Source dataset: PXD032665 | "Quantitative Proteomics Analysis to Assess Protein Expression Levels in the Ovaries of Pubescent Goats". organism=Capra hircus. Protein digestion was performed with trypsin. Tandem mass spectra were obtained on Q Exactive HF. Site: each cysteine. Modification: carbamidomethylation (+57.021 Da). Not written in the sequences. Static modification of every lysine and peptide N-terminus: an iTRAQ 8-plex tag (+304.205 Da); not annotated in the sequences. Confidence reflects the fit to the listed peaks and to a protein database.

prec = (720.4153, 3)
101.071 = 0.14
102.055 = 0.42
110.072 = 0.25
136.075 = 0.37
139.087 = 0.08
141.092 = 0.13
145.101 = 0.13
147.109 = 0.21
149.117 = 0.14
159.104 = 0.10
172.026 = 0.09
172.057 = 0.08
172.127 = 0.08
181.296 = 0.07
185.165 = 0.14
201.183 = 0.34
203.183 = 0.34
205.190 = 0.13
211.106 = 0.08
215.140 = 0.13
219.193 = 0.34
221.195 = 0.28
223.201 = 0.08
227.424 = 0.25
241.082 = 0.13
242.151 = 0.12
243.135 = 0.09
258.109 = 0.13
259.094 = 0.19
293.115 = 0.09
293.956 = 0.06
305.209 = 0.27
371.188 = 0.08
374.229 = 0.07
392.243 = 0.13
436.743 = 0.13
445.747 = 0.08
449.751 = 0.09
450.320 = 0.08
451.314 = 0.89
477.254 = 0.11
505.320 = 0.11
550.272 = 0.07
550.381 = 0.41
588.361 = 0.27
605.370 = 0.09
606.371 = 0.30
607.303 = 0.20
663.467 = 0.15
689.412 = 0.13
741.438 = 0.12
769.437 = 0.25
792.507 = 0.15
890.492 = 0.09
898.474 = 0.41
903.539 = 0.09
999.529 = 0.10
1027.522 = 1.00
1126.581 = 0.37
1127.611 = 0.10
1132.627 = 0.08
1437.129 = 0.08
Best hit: SLTYEEVLQELVK - confident
Modified residues: only the fixed ones
Precursor error: -4.9 ppm
Matched intensity: 52%
Precursor neutral mass: 2158.224 Da
Stretches of unproven order: L8-Q9
Interpreted peaks: 101.071 immonium Q | 102.055 immonium E | 136.075 immonium Y | 258.109 internal QE | 305.209 intact tag | 371.188 internal LQE | 392.243 b1 | 451.314 y1 | 505.320 b2 | 550.381 y2 | 588.361 b3-H2O | 606.371 b3 | 663.467 y3 | 741.438 a4 | 769.437 b4 | 792.507 y4 | 898.474 b5 | 903.539 y5-NH3 | 1027.522 b6 | 1126.581 b7